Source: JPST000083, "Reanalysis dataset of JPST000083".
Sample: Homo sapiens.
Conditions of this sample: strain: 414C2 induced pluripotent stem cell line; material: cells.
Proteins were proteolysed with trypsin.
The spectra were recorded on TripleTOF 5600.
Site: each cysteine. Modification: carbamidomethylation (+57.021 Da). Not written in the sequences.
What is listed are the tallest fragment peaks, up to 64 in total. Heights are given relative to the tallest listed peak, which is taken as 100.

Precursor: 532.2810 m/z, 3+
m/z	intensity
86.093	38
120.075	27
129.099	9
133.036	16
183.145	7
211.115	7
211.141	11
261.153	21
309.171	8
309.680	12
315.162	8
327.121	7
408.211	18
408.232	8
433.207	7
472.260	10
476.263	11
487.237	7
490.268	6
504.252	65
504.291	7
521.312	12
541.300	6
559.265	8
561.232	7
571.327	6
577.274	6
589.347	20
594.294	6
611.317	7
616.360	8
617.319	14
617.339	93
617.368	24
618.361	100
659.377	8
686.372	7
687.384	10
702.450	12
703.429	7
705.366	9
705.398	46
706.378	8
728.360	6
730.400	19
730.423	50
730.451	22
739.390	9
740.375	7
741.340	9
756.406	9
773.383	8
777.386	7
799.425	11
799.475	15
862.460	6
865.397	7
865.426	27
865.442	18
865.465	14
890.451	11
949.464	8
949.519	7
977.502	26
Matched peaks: b2-NH3 at 211.115, y2 at 261.153, b5^2 at 309.171, y5^2 at 309.680, y3 at 408.232, y7^2 at 433.207, a4 at 476.263, b4-NH3 at 487.237, b4 at 504.252, y4-NH3 at 504.291, y4 at 521.312, a5 at 589.347, b5 at 617.339, y5 at 618.361, y6-H2O at 687.384, y6 at 705.398, b6 at 730.423, a7 at 862.460, y7 at 865.426, b7 at 890.451, b8 at 977.502
Ranking:
#1 ARFELLCSPLFNK (prob. 99%)
PTMs: only the fixed ones | Mass error: -7.9 ppm | Intensity explained: 54% | Bond coverage: 8 of 12 | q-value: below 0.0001 | Source protein: Heat shock 70 kDa protein 14 (HSPA14, Q0VDF9) | Measured neutral mass: 1593.821 Da